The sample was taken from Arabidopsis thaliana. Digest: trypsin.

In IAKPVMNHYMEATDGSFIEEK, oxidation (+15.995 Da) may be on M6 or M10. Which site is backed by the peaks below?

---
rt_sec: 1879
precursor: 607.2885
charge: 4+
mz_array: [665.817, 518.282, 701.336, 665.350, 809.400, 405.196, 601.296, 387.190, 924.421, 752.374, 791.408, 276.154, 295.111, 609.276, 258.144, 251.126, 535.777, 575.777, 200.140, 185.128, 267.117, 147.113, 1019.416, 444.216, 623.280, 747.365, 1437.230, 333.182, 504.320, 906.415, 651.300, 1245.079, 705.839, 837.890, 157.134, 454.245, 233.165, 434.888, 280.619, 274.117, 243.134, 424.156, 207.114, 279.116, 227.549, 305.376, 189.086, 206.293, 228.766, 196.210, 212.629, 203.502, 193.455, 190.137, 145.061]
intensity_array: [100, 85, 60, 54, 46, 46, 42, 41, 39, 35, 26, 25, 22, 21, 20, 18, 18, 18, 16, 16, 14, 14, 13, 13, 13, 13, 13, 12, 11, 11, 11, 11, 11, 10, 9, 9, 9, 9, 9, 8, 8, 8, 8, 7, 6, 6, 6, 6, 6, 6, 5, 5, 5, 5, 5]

Judged by b8 2+ at 454.245 and b9 2+ at 535.777, the fit is to M6 and not to M10. The answer is M6, corresponding to IAKPVM[Oxidation]NHYMEATDGSFIEEK.

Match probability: 98%
Ions assigned:
y1 +K	147.113
y2 +E	276.154
y3 +E	405.196
y4 +I	518.282
y5 +F	665.350
y5 2+	333.182
y6 +S	752.374
y7 +G	809.400
y8 +D	924.421
b2 +IA	185.128
b8 2+	454.245
b9 2+ +Y	535.777
b10 2+ +M	601.296
b11 2+ +E	665.817
b11 3+	444.216
b12 2+ +A	701.336
b15 2+ +TDG	837.890
y2-H2O	258.144
y3-H2O	387.190
y8-H2O	906.415
a2	157.134
int GS	145.061
int AK	200.140
int IE	243.134
int YM-CO	267.117
int YM	295.111
int YME	424.156